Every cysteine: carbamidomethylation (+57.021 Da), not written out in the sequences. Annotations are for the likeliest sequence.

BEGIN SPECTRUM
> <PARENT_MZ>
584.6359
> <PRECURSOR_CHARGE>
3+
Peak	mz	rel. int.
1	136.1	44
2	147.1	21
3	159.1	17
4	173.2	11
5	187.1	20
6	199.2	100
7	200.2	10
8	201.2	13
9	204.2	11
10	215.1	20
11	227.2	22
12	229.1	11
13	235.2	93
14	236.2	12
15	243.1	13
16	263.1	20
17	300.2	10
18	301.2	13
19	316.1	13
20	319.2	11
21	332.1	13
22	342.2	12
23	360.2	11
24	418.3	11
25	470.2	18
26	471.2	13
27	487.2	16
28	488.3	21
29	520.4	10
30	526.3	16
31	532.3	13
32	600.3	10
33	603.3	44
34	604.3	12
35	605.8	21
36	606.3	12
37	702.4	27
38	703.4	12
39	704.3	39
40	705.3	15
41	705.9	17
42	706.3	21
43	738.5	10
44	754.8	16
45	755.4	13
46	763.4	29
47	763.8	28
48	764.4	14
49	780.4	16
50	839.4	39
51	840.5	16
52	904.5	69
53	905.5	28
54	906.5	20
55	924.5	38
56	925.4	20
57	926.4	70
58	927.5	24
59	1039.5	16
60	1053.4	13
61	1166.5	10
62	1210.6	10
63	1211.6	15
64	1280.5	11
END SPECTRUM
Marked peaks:
147.1  y1
199.2  a2
227.2  b2
342.2  b3
360.2  y3
488.3  y4
520.4  y9^2
603.3  y5
604.3  y5+i
605.8  y11^2
702.4  y6
703.4  y6+i
705.9  y13^2
763.4  y14^2
839.4  y7
840.5  y7+i
926.4  y8
927.5  y8+i
1039.5  y9
1210.6  y11
ID: IIDAEGNISHVDQNVK, 99%
Modified residues: none; Formula: C74H122N22O27; Share of listed intensity explained: 38%; Bonds covered: 11 of 15; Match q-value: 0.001; Protein match: thioredoxin-dependent peroxiredoxin (Tery_3959, Q10XN9); Species: Trichodesmium erythraeum; Stretches of unproven order: A4-E5, G6-N7, N14-V15

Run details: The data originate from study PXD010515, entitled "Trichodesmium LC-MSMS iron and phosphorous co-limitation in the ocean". The specimen is from Trichodesmium erythraeum IMS101. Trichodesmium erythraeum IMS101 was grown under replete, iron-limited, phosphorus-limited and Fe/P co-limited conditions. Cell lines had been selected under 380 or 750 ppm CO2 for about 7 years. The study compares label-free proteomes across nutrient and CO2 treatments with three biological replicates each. Proteins extracted, embedded in polyacrylamide tube gel, reduced, alkylated, trypsin digested, peptides extracted; label-free LC-MS/MS on Orbitrap Fusion. Sample details: strain: IMS101. Proteins were subjected to digestion with trypsin. Mass spectrometer: Orbitrap Fusion. The fragment scans are low resolution (about ±0.5 m/z).